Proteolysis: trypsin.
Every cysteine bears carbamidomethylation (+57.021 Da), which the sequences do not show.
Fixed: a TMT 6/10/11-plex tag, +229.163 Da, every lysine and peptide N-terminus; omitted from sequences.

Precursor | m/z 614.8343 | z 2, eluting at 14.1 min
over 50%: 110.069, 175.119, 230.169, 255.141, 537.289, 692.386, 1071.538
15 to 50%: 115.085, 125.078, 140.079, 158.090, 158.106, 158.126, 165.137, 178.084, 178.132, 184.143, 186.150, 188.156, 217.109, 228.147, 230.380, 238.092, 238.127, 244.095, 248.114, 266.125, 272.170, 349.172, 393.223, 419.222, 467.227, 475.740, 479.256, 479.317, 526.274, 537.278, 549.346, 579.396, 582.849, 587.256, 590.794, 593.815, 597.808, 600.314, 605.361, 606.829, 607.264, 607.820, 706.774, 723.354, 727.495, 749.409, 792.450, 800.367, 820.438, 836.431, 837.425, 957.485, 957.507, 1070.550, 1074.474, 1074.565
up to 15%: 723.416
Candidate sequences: {"YLADGAHPR": "98%"}
Molecular formula: C52[13C]4H86N15[15N]O15
Calculated monoisotopic mass: 1227.6563 Da
Precursor mass error: -1.8 ppm
Matched intensity: 44%
Bond coverage: 7 of 8
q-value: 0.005
Order taken from the database: A3-D4
What each peak is: y1 = 175.12, y2 = 272.17, y5 = 537.29, y7 = 723.35, y8 = 836.43, b4 = 692.39, b5 = 749.41, b6 = 820.44, b7 = 957.51, b7²⁺ = 479.26, y1-NH3 = 158.09, y2-NH3 = 255.14, a6 = 792.45, internal-ADG = 244.10, internal-GAH = 266.13, immonium H = 110.07, whole tag = 230.17